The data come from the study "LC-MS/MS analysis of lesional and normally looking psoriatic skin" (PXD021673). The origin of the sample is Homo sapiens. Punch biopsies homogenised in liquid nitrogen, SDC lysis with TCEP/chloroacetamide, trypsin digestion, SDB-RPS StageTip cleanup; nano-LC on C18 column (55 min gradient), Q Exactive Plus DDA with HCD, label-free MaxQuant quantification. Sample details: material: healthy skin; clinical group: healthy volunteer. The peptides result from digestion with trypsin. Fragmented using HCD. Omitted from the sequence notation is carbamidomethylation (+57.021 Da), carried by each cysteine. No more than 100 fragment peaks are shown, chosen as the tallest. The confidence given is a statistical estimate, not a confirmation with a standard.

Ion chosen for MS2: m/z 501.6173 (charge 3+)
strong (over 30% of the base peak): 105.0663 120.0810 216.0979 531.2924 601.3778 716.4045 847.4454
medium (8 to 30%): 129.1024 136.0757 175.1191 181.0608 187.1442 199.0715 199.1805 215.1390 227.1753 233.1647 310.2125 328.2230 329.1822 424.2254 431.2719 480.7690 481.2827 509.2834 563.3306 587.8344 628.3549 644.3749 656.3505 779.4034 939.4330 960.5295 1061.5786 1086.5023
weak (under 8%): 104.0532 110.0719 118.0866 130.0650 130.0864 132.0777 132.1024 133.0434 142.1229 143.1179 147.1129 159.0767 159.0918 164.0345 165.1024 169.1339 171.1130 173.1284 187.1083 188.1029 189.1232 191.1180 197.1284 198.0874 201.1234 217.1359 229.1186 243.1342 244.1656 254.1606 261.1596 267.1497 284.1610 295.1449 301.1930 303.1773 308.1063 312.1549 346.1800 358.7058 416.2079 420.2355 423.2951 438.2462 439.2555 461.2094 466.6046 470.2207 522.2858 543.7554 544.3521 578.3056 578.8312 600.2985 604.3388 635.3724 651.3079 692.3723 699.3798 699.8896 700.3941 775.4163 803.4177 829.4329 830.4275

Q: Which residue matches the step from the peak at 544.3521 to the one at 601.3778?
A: They sit 57.0257 apart, and that matches glycine (G) (residue mass 57.0215).

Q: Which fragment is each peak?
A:
mz,ion
216.0979,b2
847.4454,y7
716.4045,y6
601.3778,y5
531.2924,y9++
187.1442,LT-CO internal
199.1805,LL-CO internal
1061.5786,y9
215.1390,LT internal
960.5295,y8
587.8344,y10++
480.7690,y8++
424.2254,y7++
227.1753,LL internal
656.3505,b12-NH3++
310.2125,LLT-H2O internal
329.1822,b3
328.2230,LLT internal
175.1191,y1
199.0715,b2-NH3
644.3749,y11++
431.2719,y3
197.1284,LT-H2O internal
143.1179,GL-CO internal
301.1930,y5++
303.1773,y2
358.7058,y6++
104.0532,M immonium
522.2858,y9-H2O++
700.3941,y12-NH3++ isotope
578.8312,y10-H2O++
312.1549,b3-NH3
635.3724,y11-H2O++
699.8896,y12-NH3++
198.0874,b2-H2O
188.1029,a2
461.2094,TLMD internal
699.3798,y6-NH3
171.1130,GL internal
829.4329,y7-H2O
544.3521,y4
346.1800,TLM internal

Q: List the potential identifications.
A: SQLLTLMDGLKQR, 99%

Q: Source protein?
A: Transitional endoplasmic reticulum ATPase (VCP, P55072), residues 326 to 338.

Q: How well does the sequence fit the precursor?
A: With a calculated m/z of 501.6168, the error comes to +0.9 ppm.